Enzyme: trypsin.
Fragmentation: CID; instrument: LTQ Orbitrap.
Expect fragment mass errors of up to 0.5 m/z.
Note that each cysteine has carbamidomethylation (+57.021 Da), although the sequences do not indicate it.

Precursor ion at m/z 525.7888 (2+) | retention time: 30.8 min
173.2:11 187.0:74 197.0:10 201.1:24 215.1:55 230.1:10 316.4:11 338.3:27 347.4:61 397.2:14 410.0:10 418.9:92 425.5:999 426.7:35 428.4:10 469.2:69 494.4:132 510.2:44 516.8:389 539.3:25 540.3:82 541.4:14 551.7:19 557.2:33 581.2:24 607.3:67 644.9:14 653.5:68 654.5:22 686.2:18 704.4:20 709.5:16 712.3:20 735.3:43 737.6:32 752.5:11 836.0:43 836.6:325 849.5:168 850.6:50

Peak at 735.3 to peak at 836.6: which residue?
Taking the difference yields 101.3, in agreement with threonine (T), residue mass 101.0.

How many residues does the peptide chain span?
It has 9 residues.

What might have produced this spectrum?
{"TITQLFGDR": "fairly confident"}

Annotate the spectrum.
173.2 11 unknown
187.0 74 a2
197.0 10 unknown
201.1 24 unknown
215.1 55 b2
230.1 10 unknown
316.4 11 unknown
338.3 27 unknown
347.4 61 y3
397.2 14 unknown
410.0 10 unknown
418.9 92 y7²⁺
425.5 999 unknown
426.7 35 unknown
428.4 10 unknown
469.2 69 unknown
494.4 132 y4
510.2 44 unknown
516.8 389 parent-H2O²⁺
539.3 25 b5-H2O
540.3 82 b5-NH3
541.4 14 b5-NH3 iso1
551.7 19 unknown
557.2 33 b5
581.2 24 unknown
607.3 67 y5
644.9 14 unknown
653.5 68 unknown
654.5 22 unknown
686.2 18 unknown
704.4 20 unknown
709.5 16 unknown
712.3 20 unknown
735.3 43 y6
737.6 32 unknown
752.5 11 unknown
836.0 43 unknown
836.6 325 y7
849.5 168 unknown
850.6 50 unknown

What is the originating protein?
Pyruvate:ferredoxin oxidoreductase (nifJ, A0A1F2PLS7, Acetobacterium wieringae), residues 822 to 830.

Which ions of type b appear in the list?
b2 and b5.